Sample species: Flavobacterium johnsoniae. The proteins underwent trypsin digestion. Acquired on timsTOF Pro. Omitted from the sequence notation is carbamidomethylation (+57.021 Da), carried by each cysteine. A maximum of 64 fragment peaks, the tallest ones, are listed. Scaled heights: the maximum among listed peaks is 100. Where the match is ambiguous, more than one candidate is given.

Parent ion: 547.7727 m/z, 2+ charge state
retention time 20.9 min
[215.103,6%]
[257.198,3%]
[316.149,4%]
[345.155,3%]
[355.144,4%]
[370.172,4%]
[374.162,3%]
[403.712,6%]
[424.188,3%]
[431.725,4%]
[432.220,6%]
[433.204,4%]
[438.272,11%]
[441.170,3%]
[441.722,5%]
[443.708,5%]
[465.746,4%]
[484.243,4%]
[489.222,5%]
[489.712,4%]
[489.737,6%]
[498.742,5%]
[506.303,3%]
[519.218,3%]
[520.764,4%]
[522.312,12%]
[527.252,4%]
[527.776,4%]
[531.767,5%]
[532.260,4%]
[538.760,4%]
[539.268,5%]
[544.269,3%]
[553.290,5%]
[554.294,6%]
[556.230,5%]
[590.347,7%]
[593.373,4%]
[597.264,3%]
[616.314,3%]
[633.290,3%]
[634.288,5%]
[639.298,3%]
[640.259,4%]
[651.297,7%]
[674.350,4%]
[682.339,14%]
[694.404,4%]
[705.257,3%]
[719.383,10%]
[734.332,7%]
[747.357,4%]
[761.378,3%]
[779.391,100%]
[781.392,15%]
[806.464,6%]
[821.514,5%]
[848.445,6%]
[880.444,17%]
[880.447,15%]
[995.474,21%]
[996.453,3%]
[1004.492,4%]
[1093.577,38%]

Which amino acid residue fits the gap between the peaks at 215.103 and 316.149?
The observed gap, 101.046, agrees with the residue mass of threonine (T), 101.048.

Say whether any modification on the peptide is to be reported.
No modifications to list.

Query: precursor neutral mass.
Using (m/z − 1.00728) × 2, the mass is 1093.531 Da.

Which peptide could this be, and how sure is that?
VDTPEDYKK
How sure: confident

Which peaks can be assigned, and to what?
215.10 -> b2 | 257.20 -> y2-H2O | 316.15 -> b3 | 431.73 -> y7-H2O^2 | 438.27 -> y3 | 538.76 -> parent-H2O^2 | 539.27 -> parent-NH3^2 | 553.29 -> y4 | 633.29 -> internal PEDYK | 682.34 -> y5 | 761.38 -> y6-H2O | 779.39 -> y6 | 880.44 -> y7 | 995.47 -> y8

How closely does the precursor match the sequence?
From the calculated m/z, 547.7719, an error of +1.5 ppm follows.

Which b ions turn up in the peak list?
b2 and b3.

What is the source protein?
cytochrome-c oxidase (SAMN05444388_101275, A0A1M6RCL9), residues 332 to 340.